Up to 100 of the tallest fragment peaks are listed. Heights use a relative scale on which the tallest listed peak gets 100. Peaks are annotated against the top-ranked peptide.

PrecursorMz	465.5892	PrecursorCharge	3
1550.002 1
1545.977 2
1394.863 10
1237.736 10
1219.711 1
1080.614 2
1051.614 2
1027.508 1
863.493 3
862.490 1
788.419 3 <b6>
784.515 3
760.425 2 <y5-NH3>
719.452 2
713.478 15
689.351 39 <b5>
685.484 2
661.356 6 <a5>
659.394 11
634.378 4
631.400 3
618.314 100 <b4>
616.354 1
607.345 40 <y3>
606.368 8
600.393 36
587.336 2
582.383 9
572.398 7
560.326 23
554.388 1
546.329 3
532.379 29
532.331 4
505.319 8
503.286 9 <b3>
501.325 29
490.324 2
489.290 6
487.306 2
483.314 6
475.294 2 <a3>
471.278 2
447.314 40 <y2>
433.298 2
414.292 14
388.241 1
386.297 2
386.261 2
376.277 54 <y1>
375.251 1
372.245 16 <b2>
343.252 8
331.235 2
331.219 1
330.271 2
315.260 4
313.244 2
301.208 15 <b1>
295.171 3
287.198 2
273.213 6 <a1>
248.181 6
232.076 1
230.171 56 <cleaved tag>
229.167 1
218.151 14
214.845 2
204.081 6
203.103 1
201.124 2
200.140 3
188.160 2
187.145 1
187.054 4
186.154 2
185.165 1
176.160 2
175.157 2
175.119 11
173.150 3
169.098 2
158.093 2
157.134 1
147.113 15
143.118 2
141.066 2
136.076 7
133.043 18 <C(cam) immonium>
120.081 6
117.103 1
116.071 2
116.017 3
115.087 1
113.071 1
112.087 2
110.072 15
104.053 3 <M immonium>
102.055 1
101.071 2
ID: [+229.1629]-AAMDAVC[+57.0215]AK[+229.1629], 99%
Modified residues: a TMT 6/10/11-plex tag on the N-terminus, carbamidomethylation on C7 and a TMT 6/10/11-plex tag on K9
Formula: C53[13C]8H105N13[15N]2O17S2
Bond coverage: 8 of 8
Protein match: N-alpha-acetyltransferase 40 (NAA40, Q86UY6)
Position in protein: 20-28
Protein's organism: Homo sapiens
Stretches of unproven order: none

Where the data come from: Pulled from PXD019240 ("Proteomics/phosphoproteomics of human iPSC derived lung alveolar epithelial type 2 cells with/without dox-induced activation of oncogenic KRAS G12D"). The origin of the sample is Homo sapiens. Sample details: strain: iPSC line with NKX2-1 GFP and SFTPC tdTomato reporters; material: iPSC-derived alveolar epithelial type 2 cells; genotype: doxycycline-inducible KRAS G12D in AAVS1; extract: whole proteome; tmt mix: doxycycline vs vehicle. The peptides come from proteins digested with trypsin. Spectra from Q Exactive HF-X. Fragments with a clear isotope pattern were recalculated as singly charged ions.